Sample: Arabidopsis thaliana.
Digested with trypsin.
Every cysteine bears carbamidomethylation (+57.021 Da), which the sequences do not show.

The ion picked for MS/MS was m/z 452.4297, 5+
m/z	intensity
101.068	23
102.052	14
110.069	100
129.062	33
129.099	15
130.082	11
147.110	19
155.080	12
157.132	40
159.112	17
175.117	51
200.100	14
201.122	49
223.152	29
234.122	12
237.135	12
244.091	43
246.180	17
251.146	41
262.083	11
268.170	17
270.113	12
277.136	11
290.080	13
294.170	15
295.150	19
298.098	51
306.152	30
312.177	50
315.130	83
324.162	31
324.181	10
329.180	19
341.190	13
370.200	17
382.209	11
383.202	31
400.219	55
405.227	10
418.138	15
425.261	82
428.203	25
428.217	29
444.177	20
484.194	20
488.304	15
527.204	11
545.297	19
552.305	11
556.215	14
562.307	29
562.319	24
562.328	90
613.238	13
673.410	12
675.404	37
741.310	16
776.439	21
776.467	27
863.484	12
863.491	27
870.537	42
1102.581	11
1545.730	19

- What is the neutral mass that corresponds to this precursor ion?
  2257.112 Da; that is (m/z − 1.00728) times 5.

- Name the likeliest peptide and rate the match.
  1. AGADIVSVHCEQQSTIHLHR	0.99

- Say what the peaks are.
  y1+ 175.117 | y2+ 312.177 | y3+ 425.261 | y4+ 562.319 | y5+ 675.404 | y7+ 863.484 | y12+ 1545.730 | b3+ 200.100 | b4+ 315.130 | b5+ 428.217 | y2-NH3+ 295.150 | y4-NH3+ 545.297 | y9-NH3+ 1102.581 | a5+ 400.219 | GAD internal 244.091 | CEQ internal 418.138 | SVHC internal 484.194 | immonium H 110.069